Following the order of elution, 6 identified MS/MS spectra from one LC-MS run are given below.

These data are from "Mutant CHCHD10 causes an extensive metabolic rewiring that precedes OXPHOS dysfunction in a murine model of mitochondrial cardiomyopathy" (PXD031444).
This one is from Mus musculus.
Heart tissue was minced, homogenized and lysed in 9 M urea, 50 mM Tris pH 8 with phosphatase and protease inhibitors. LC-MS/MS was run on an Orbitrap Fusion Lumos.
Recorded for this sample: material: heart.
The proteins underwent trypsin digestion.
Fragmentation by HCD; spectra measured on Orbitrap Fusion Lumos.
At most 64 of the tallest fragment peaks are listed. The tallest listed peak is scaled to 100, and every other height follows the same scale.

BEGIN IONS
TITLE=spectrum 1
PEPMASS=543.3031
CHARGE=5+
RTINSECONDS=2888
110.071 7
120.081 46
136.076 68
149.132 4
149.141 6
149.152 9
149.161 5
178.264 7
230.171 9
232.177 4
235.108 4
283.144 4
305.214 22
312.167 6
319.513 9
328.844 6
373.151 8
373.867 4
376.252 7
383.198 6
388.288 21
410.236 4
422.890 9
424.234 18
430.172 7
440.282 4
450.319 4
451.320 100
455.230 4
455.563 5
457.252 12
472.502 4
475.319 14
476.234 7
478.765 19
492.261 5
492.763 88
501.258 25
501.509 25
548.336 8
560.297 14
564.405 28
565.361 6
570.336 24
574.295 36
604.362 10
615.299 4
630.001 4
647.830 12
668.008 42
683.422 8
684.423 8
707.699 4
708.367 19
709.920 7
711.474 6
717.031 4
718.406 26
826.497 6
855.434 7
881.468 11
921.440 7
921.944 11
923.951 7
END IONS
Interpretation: (+304.21)-QREEHYFC(+57.02)K(+304.21)DFIK(+304.21)
Est. probability: 99%
Peak identities:
- y_1, 451.32
- b_5 2+, 492.76
- immonium Y, 136.08
- immonium F, 120.08
- b_10 3+, 668.01
- b_6 2+, 574.30
- y_2, 564.41
- whole tag, 305.21
- C(+57.02)K(+304.21)D internal, 708.37
- b_4 2+, 424.23
- b_7 2+, 647.83
- K(+304.21)D internal, 548.34
- EHY internal, 430.17
- y_6 2+, 709.92
- FC(+57.02)K(+304.21)D internal, 855.43
- immonium H, 110.07
- y_4, 826.50
- y_3, 711.47
- b_5 3+, 328.84
- b_6 3+, 383.20
- b_11 3+, 717.03

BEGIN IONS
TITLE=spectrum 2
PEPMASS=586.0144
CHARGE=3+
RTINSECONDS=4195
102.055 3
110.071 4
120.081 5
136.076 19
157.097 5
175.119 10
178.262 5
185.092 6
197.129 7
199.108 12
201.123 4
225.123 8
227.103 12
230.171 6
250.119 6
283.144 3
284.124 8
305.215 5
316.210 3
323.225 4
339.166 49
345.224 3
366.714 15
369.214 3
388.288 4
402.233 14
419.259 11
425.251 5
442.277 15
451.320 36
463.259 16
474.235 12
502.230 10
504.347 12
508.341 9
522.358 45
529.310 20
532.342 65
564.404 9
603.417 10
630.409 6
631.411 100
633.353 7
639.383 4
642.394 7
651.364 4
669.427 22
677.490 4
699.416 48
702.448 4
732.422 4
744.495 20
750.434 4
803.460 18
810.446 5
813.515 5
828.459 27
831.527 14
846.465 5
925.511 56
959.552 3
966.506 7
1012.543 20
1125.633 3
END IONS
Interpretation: (+304.21)-GGLVISPEGLSPAVR
Est. probability: 99%
Peak identities:
- b_4, 631.41
- b_3, 532.34
- y_9, 925.51
- y_7, 699.42
- y_8, 828.46
- b_5, 744.50
- y_10, 1012.54
- y_5, 529.31
- y_9 2+, 463.26
- y_4, 442.28
- b_6, 831.53
- a_3, 504.35
- PE-CO internal, 199.11
- PE internal, 227.10
- b_2, 419.26
- y_1, 175.12
- a_4, 603.42
- PEG internal, 284.12
- y_6, 642.39
- SP internal, 185.09
- SP-CO internal, 157.10
- y_4-NH3, 425.25
- whole tag, 305.22
- y_8-H2O, 810.45
- b_6-H2O, 813.52
- IS internal, 201.12
- LSPA internal, 369.21
- y_3, 345.22
- immonium E, 102.06
- y_11, 1125.63

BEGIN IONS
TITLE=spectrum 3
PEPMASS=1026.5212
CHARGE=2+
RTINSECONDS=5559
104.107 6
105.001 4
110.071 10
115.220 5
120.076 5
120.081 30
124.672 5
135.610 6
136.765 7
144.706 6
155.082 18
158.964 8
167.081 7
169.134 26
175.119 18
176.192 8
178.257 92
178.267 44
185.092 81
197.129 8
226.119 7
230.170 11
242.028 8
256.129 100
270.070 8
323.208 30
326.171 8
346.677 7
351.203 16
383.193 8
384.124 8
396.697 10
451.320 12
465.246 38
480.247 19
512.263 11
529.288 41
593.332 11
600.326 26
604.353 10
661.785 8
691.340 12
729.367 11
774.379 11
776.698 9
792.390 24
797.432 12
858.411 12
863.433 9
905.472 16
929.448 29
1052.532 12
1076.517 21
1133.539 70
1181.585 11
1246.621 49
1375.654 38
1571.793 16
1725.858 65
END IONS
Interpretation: (+42.01)-AAAAPGPVELGFAEEAPAWR
Est. probability: 90%
Peak identities:
- b_3, 256.13
- b_2, 185.09
- y_10, 1133.54
- y_16, 1725.86
- y_11, 1246.62
- y_4, 529.29
- y_12, 1375.65
- immonium F, 120.08
- y_8, 929.45
- y_5, 600.33
- PV-CO internal, 169.13
- y_9, 1076.52
- PGPVE internal, 480.25
- y_1, 175.12
- PG internal, 155.08
- PGPV internal, 351.20
- y_14, 1571.79
- y_7, 858.41
- y_4-NH3, 512.26
- y_6, 729.37
- PGPVEL internal, 593.33
- y_16 2+, 863.43
- PV internal, 197.13
- PVE internal, 326.17
- GPVE internal, 383.19
- b_2-H2O, 167.08
- APG internal, 226.12

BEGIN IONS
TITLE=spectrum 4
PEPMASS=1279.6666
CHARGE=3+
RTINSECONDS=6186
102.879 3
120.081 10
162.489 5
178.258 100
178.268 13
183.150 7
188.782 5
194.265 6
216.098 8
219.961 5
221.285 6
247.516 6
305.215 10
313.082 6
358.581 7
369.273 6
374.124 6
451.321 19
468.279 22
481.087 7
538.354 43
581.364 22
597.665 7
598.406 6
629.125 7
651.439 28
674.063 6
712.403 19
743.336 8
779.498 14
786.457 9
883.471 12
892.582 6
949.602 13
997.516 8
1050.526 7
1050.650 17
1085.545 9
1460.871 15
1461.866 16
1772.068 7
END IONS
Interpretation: (+304.21)-YLMGNNSSEDSFLTANTVQPLAETGLQLSK(+304.21)
Est. probability: 90%
Peak identities:
- y_2, 538.35
- y_3, 651.44
- b_2, 581.36
- b_1, 468.28
- b_3, 712.40
- y_1, 451.32
- y_7, 1050.65
- y_11 13C, 1461.87
- y_11, 1460.87
- y_4, 779.50
- y_6, 949.60
- b_5, 883.47
- whole tag, 305.22
- immonium F, 120.08
- y_12-NH3 2+, 786.46
- b_6, 997.52
- NT internal, 216.10
- y_5, 892.58

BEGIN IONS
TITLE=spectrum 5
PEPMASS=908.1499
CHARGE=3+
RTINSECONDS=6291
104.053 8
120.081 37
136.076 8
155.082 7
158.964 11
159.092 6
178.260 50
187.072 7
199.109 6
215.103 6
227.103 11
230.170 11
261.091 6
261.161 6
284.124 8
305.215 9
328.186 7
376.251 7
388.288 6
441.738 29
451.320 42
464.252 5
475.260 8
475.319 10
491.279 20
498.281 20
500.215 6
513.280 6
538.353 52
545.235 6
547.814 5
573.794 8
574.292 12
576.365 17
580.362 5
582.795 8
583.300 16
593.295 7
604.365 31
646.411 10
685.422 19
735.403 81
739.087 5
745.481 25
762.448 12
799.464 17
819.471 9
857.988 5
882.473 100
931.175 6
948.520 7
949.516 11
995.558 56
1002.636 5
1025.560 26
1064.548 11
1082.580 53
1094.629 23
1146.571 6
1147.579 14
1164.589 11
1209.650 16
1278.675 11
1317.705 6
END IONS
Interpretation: (+304.21)-ADIMFLVDSSGSIGPENFSK(+304.21)
Est. probability: 99%
Peak identities:
- b_5, 882.47
- b_4, 735.40
- b_6, 995.56
- y_7, 1082.58
- y_2, 538.35
- y_1, 451.32
- immonium F, 120.08
- b_3, 604.37
- y_6, 1025.56
- b_7, 1094.63
- b_2, 491.28
- y_3, 685.42
- a_3, 576.37
- y_4, 799.46
- b_8, 1209.65
- b_9-H2O, 1278.68
- PE internal, 227.10
- whole tag, 305.22
- GPE internal, 284.12
- immonium M, 104.05
- LVD internal, 328.19
- b_1, 376.25
- GP internal, 155.08
- PE-CO internal, 199.11
- y_6 2+, 513.28
- FL internal, 261.16
- VD internal, 215.10

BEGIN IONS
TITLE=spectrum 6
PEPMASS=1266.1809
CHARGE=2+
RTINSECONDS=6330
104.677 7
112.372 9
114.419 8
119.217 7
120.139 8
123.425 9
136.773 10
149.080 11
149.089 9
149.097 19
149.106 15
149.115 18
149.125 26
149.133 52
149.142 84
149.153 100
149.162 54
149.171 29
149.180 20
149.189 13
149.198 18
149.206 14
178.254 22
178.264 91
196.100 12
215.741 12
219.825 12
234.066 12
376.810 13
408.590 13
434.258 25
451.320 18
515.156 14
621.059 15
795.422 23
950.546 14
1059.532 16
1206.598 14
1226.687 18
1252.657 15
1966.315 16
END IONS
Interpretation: (+304.21)-EVFDTYFVPISISYDK(+304.21)
Est. probability: 90%
Peak identities:
- b_1, 434.26
- b_4, 795.42
- y_1, 451.32
- y_8, 1226.69
- b_6, 1059.53
- b_7, 1206.60